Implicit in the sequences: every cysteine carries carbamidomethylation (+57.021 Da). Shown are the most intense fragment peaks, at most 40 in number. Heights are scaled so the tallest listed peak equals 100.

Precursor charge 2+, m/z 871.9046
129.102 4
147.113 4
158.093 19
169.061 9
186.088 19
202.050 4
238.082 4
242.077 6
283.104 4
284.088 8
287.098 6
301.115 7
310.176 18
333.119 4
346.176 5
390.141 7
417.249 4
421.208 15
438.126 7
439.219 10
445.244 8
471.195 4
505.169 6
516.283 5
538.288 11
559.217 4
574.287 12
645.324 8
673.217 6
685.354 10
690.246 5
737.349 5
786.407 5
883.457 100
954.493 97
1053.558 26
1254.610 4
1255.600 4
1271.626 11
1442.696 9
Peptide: NADGNW[+31.9898]VAPTFVEYK
How sure: 0.90
Modifications: dioxidation on W6
Precursor mass error: -0.1 ppm
Cleavages seen: 12 of 14
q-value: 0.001
Organism: Nitrososphaera viennensis
Stretches of unproven order: N1-A2, G4-N5
Annotated peaks: y1-H2O at 129.102 | y1 at 147.113 | a2 at 158.093 | b2-NH3 at 169.061 | b2 at 186.088 | b3-H2O at 283.104 | b3-NH3 at 284.088 | int DGN at 287.098 | b3 at 301.115 | y2 at 310.176 | int NW[+31.9898] at 333.119 | int PTF at 346.176 | int GNW[+31.9898] at 390.141 | y3-H2O at 421.208 | y3 at 439.219 | int PTFV at 445.244 | int DGNW[+31.9898] at 505.169 | y4 at 538.288 | int PTFVE at 574.287 | b6-NH3 at 673.217 | y5 at 685.354 | b6 at 690.246 | int PTFVEY at 737.349 | y6 at 786.407 | y7 at 883.457 | y8 at 954.493 | y9 at 1053.558 | y10-NH3 at 1254.610 | y10 at 1271.626 | y12 at 1442.696

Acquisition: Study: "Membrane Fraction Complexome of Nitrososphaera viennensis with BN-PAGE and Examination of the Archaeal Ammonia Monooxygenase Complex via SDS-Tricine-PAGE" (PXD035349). Sample: Nitrososphaera viennensis EN76. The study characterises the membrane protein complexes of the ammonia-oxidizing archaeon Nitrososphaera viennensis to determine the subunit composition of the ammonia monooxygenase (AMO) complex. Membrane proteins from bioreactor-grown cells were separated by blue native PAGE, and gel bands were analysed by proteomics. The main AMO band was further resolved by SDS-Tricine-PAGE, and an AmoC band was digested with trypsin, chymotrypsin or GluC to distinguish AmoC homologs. Sample conditions: strain: EN76; material: membrane fraction; medium: freshwater medium with ammonium chloride and pyruvate; setting: continuous bioreactor culture; extract: n-dodecyl-beta-D-maltoside solubilised membrane proteins, gel bands. Protease used: trypsin. MS instrument: Q Exactive HF. Fragments with a clear isotope pattern were recalculated as singly charged ions.